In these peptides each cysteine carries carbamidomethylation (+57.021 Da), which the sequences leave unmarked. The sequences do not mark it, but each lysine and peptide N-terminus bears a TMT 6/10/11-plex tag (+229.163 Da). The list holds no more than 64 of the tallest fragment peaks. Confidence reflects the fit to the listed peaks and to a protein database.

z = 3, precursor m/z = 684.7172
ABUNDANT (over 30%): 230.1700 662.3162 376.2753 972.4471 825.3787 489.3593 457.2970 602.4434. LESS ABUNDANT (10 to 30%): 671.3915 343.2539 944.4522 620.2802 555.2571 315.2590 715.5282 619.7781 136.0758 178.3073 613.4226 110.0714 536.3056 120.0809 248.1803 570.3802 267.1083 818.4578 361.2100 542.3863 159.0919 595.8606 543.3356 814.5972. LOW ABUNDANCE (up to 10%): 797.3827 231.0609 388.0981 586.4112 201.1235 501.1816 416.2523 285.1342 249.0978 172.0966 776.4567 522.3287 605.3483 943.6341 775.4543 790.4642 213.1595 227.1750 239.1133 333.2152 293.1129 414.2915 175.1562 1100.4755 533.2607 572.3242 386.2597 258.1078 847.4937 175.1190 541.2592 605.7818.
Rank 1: MWDYFHEVLLIK
Match confidence: very strong, 99%
Modifications: only the fixed ones
Molecular formula: C94[13C]8H152N18[15N]2O22S
Precursor mass error: -1.1 ppm
Protein: Ectonucleotide pyrophosphatase/phosphodiesterase family member 3 (Enpp3, Q6DYE8)
Location: 723-734
Taxon: Mus musculus
Fragment matches: 110.0714 imm. H; 120.0809 imm. F; 136.0758 imm. Y; 159.0919 imm. W; 213.1595 internal-VL; 227.1750 internal-LL; 230.1700 intact tag; 239.1133 internal-HE-CO; 249.0978 internal-HE-H2O; 267.1083 internal-HE; 285.1342 internal-FH; 333.2152 a1; 361.2100 b1; 376.2753 y1; 489.3593 y2; 555.2571 b6 2+; 602.4434 y3; 619.7781 b7 2+; 620.2802 b7 2+ isotope; 662.3162 b3; 715.5282 y4; 797.3827 a4; 814.5972 y5; 825.3787 b4; 943.6341 y6; 944.4522 a5; 972.4471 b5

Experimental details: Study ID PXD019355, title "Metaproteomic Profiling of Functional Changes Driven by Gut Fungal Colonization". This sample is of Mus musculus origin. Protein digestion was performed with trypsin. Run on Orbitrap Fusion Lumos, fragmented with HCD.